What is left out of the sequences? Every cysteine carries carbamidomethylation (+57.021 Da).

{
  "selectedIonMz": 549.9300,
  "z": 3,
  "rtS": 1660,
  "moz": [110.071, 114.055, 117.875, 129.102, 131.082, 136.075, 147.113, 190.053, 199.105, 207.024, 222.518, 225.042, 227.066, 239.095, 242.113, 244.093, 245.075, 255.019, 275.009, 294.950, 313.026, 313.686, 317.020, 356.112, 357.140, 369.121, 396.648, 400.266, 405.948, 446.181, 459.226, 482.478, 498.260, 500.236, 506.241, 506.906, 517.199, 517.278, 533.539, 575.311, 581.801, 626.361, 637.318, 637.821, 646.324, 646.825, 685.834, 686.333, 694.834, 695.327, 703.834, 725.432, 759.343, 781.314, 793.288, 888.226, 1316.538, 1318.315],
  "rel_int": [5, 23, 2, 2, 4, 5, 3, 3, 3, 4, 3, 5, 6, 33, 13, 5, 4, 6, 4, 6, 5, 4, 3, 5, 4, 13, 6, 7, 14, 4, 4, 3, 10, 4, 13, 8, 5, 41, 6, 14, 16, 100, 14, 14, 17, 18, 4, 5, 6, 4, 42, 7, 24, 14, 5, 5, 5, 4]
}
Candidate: (+42.01)-AQDEEGGGHVPERPK
ID confidence: 99%
Modifications: acetylation on the N-terminus
Formula: C68H106N22O26
Monoisotopic mass: 1646.7649 Da
Mass error: +2.0 ppm
Backbone bonds with an ion: 9 of 14
From protein: Lymphocyte-specific protein 1 (LSP1, P33241)
Protein positions: 46-60
Protein's organism: Homo sapiens
Observed mass: 1646.768 Da
Order taken from the database: G6-H9, P11-E12, R13-P14
Ion assignments:
| m/z | ion |
|---|---|
| 110.071 | Imm-H |
| 114.055 | b1+ |
| 129.102 | y1-H2O+ |
| 147.113 | y1+ |
| 227.066 | int(DE-H2O) |
| 242.113 | b2+ |
| 244.093 | int(QD) |
| 245.075 | int(DE) |
| 313.686 | y5++ |
| 357.140 | b3+ |
| 400.266 | y3+ |
| 517.278 | y10++ |
| 581.801 | y11++ |
| 626.361 | y5+ |
| 637.318 | y12-H2O++ |
| 637.821 | y12-H2O++ isotope |
| 646.324 | y12++ |
| 646.825 | y12++ isotope |
| 694.834 | y13-H2O++ |
| 695.327 | y13-NH3++ |
| 703.834 | y13++ |
| 725.432 | y6+ |

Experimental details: The sample was sourced from Homo sapiens. Fragmentation by HCD.